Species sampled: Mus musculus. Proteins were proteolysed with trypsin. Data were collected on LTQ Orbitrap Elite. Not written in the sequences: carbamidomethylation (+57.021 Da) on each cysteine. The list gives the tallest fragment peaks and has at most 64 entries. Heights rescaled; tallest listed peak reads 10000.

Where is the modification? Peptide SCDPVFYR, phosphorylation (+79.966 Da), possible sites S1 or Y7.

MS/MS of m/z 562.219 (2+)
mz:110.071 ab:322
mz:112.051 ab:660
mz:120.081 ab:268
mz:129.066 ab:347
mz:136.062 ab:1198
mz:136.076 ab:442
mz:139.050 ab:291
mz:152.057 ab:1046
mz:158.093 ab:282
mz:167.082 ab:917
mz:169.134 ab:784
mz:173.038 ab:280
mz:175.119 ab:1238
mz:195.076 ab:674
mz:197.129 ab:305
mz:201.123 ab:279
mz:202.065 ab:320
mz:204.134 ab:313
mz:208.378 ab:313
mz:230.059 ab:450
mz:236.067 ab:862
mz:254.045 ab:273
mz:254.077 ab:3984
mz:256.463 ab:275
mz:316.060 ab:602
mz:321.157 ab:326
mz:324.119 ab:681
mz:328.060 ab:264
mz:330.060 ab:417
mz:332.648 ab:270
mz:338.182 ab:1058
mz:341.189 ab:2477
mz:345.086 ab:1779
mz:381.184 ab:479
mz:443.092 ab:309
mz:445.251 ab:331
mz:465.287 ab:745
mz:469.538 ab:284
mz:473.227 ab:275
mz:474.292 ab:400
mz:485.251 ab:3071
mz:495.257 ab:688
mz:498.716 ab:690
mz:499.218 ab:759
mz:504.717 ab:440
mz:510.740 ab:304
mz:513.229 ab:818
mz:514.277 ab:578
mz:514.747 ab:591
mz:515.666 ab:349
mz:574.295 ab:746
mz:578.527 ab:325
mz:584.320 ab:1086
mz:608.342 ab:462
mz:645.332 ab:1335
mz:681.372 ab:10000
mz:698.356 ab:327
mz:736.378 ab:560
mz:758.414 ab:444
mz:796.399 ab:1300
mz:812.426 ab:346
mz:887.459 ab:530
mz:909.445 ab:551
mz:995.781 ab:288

Fits S1, not Y7: y5^2 at 341.189, y3 at 485.251 and y5 at 681.372. Answer: S1 (S[+79.9663]CDPVFYR).

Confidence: almost certain
Explained peaks:
120.081  Imm-F
136.076  Imm-Y
158.093  y1-NH3
169.134  int PV-CO
175.119  y1
197.129  int PV
230.059  b2-H3PO4
321.157  y2-NH3
338.182  y2
341.189  y5^2
345.086  b3-H3PO4
485.251  y3
513.229  p-H3PO4^2
584.320  y4
681.372  y5
796.399  y6